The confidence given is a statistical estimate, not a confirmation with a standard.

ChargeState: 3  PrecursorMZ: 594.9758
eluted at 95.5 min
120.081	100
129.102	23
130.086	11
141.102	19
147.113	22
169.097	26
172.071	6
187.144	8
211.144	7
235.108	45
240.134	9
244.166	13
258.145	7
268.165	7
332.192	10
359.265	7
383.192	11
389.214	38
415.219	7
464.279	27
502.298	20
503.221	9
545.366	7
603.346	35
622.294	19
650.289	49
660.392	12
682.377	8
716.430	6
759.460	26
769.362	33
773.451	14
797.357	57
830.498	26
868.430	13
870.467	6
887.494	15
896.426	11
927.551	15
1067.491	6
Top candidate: [Carbamidomethyl]-DRSSFFVNGLTLGGQK
Probability correct: 0.65
Precursor neutral mass: 1781.906 Da
Peak identities:
147.11 → y1
332.19 → y3
389.21 → y4
502.30 → y5
603.35 → y6
716.43 → y7
773.45 → y8
887.49 → y9
503.22 → b4
650.29 → b5
797.36 → b6
896.43 → b7
1067.49 → b9
129.10 → y1-H2O
130.09 → y1-NH3
258.15 → y2-NH3
870.47 → y9-NH3
622.29 → a5
769.36 → a6
868.43 → a7
172.07 → int NG
235.11 → int SF
120.08 → immonium F

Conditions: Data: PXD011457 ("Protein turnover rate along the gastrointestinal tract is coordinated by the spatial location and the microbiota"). Organism: Mus musculus. Sample details: fraction: SAX fraction pH 11. The sample was digested using trypsin. Precursor fragmentation: HCD.